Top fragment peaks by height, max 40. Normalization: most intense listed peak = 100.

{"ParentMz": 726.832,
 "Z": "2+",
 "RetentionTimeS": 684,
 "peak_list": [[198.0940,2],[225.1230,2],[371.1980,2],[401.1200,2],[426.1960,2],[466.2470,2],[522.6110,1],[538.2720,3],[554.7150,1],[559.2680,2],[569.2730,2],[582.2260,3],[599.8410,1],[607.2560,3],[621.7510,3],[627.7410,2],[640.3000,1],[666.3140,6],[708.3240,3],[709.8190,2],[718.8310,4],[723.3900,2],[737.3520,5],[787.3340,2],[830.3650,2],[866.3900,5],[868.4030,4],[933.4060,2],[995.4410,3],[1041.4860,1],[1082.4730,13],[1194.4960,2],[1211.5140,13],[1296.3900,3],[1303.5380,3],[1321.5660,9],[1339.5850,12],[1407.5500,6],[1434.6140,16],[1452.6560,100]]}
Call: IQESEEAEATSMK (confidence 99%)
Modifications: none
Elemental formula: C58H97N15O26S
Explained intensity: 68%
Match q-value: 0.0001
Observed mass: 1451.649 Da
Order taken from the database: E8-K13
Peak identities:
prec	1452.6560
y10	1082.4730
y11	1211.5140
y12	1339.5850
y12-H2O	1321.5660
y6	666.3140
y7	737.3520
y8	866.3900
y9	995.4410
b3	371.1980
y11-NH3	1194.4960
b2-NH3	225.1230

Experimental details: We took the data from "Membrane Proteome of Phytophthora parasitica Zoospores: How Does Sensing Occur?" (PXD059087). Sample: Phytophthora nicotianae. Conditions of this sample: material: zoospore flagella membrane fraction; time: zoospore stage; medium: V8 liquid medium, then 2% water agar for 7 days, zoospores released in water; extract: membrane-enriched (Mem-PER), SDS-PAGE gel band in-gel tryptic digest. The protease here was trypsin. The experiment used timsTOF Pro as its mass spectrometer.